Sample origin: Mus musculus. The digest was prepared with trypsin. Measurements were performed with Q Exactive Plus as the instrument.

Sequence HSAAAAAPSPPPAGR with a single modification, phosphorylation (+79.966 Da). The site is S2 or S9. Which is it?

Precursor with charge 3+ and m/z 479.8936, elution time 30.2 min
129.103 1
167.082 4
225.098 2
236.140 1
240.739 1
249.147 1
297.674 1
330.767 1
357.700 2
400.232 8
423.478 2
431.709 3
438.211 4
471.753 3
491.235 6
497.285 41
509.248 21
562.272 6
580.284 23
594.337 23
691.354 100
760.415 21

Position of the modification: S9. Written out: HSAAAAAPS(+79.97)PPPAGR. b5 at 438.211, b6 at 509.248 and b7 at 580.284: consistent with S9, not with S2.

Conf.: very strong
Interpreted peaks:
400.232: y4
497.285: y5
249.147: y5^2
594.337: y6
297.674: y6^2
225.098: b2
438.211: b5
509.248: b6
580.284: b7
760.415: y8-H3PO4
491.235: b6-H2O
562.272: b7-H2O